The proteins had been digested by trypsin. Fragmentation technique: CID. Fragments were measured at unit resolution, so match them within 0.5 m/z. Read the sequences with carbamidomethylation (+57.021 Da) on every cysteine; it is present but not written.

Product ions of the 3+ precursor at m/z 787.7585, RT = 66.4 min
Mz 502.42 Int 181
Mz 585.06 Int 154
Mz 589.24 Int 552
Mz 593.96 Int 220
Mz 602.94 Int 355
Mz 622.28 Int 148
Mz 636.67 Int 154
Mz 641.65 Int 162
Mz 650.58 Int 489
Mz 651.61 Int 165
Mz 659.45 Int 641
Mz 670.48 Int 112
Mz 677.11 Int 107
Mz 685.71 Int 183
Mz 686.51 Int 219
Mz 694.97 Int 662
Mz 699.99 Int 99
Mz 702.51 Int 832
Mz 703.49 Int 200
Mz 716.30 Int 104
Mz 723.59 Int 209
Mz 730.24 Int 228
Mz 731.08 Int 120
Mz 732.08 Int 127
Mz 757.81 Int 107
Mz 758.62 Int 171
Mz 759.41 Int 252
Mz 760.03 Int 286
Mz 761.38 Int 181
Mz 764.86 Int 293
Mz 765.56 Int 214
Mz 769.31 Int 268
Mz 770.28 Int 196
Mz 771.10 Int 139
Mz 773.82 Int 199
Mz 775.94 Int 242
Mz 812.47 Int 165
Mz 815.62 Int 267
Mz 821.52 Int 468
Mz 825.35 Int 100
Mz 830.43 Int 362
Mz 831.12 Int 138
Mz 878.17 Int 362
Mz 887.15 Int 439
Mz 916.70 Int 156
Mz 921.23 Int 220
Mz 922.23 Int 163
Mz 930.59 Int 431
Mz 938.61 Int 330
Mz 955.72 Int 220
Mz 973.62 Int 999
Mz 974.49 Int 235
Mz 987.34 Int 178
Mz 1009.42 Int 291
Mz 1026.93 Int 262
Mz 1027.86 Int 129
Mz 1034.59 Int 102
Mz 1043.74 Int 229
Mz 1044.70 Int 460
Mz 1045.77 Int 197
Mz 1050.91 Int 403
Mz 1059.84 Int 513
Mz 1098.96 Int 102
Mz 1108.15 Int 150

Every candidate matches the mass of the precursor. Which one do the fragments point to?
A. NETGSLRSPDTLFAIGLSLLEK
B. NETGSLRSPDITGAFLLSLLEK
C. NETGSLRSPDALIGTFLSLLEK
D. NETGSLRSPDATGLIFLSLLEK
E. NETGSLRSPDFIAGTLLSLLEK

E - NETGSLRSPDFIAGTLLSLLEK. In terms of matched b and y ions, the counts are 14 for A, 16 for B, 12 for C, 13 for D and 21 for E.

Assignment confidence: 99%
Fragment annotation:
502.42  y4
702.51  y6
815.62  y7
916.70  y8
973.62  y9
1044.70  y10
1009.42  y19++
1059.84  y20++
602.94  b11++
659.45  b12++
694.97  b13++
723.59  b14++
830.43  b16++
887.15  b17++
930.59  b18++
987.34  b19++
1043.74  b20++
1108.15  b21++
878.17  b17-H2O++
703.49  y6 isotope
974.49  y9 isotope
1045.77  y10 isotope